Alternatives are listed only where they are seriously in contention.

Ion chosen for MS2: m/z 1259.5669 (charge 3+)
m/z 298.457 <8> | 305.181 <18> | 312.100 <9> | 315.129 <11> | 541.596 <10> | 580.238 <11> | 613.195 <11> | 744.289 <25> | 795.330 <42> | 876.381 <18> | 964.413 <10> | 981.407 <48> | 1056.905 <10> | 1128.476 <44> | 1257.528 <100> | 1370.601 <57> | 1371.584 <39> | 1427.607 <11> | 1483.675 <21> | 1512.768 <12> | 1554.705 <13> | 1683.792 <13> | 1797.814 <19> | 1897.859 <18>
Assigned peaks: {"y3+": 305.181, "internal NEA": 315.129, "y5+": 580.238, "b7-NH3+": 744.289, "y7+": 795.330, "y8+": 981.407, "y9+": 1128.476, "y10+": 1257.528, "y11+": 1370.601, "y12+": 1483.675, "y15+": 1797.814}
Likeliest peptide: QEDGSMILANDKDQGFMVNEAIIEFWNTC(cam)DGTK
Reliability: fairly high, 90%
Other possibilities: none
Calculated mass: 3775.6804 Da
Precursor mass error: -0.4 ppm
Bond coverage: 9 of 32
Protein match: DUF59 domain-containing protein (NVIE_027360, A0A060HNH4)
Protein positions: 129-161
Protein's organism: Nitrososphaera viennensis
Stretches of unproven order: Q1-V18, N19-A21, N27-T28, C29-D30, G31-K33

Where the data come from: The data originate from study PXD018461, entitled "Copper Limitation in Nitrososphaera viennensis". The origin of the sample is Nitrososphaera viennensis EN76. Sample details: strain: EN76; material: cells; treatment: copper limitation (TETA chelator); time: 13 days; extract: TRIzol protein extract. Cleavage enzyme: trypsin. Tandem mass spectra were obtained on Q Exactive Plus. Fragment peaks have been charge-reduced to 1+ wherever their charge could be determined.